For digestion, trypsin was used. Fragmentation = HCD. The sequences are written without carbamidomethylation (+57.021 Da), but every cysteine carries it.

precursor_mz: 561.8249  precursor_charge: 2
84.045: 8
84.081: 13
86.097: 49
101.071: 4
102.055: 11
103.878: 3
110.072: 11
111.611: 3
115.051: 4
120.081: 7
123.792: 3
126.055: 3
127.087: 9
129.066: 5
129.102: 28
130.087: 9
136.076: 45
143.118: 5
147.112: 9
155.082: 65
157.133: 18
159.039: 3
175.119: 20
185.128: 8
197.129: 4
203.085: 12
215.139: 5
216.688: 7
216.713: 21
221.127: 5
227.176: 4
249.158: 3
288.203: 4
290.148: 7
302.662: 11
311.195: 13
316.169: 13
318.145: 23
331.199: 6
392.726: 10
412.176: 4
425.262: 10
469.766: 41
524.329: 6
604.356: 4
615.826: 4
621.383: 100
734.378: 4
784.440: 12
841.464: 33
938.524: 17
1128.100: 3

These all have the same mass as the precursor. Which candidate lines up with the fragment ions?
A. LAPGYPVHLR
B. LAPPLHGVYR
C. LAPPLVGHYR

Result: A, LAPGYPVHLR. Tally of matched b and y ions: 12 for A, 6 for B and 6 for C.

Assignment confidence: 99%
Fragment annotation:
175.119  y1
288.203  y2
425.262  y3
524.329  y4
621.383  y5
311.195  y5++
784.440  y6
392.726  y6++
841.464  y7
938.524  y8
469.766  y8++
185.128  b2
604.356  y5-NH3
157.133  a2
127.087  int. PG-CO
155.082  int. PG
197.129  int. PV
318.145  int. PGY
86.097  L/I immonium
110.072  H immonium
136.076  Y immonium